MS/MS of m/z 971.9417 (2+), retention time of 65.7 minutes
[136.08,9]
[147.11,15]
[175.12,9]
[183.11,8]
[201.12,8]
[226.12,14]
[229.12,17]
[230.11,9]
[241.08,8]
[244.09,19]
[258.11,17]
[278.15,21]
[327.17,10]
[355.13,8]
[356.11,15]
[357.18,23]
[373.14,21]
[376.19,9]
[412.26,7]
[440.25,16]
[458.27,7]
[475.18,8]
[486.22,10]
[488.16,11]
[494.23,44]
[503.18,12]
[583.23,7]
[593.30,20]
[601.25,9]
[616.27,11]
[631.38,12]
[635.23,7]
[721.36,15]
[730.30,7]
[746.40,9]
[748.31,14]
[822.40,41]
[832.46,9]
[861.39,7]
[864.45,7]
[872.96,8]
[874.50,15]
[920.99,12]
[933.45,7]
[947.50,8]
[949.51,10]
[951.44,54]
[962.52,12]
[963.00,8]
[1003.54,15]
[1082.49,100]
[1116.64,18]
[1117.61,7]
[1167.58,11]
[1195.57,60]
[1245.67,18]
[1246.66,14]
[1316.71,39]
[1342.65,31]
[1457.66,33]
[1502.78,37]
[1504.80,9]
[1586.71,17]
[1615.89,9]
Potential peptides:
- LDQEDFLMETQVSEMK - 99%
Mods: none
Theoretical neutral mass: 1941.8700 Da
Bonds covered: 13 of 15
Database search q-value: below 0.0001
Neutral mass: 1941.869 Da
Peak annotations:
* 147.11 = y1+
* 278.15 = y2+
* 494.23 = y4+
* 593.30 = y5+
* 721.36 = y6+
* 822.40 = y7+
* 951.44 = y8+
* 1082.49 = y9+
* 1195.57 = y10+
* 1342.65 = y11+
* 1457.66 = y12+
* 1586.71 = y13+
* 229.12 = b2+
* 357.18 = b3+
* 486.22 = b4+
* 601.25 = b5+
* 748.31 = b6+
* 861.39 = b7+
* 583.23 = b5-H2O+
* 730.30 = b6-H2O+
* 201.12 = a2+
* 230.11 = int(TQ)
* 244.09 = int(DQ)
* 258.11 = int(QE)
* 355.13 = int(DQE-H2O)
* 373.14 = int(DQE)
* 376.19 = int(DFL)
* 488.16 = int(DQED)

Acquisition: Species of origin: Maribacter sp. MAR_2009_72. Cleaved with trypsin. Instrument and fragmentation method: Q Exactive HF, HCD.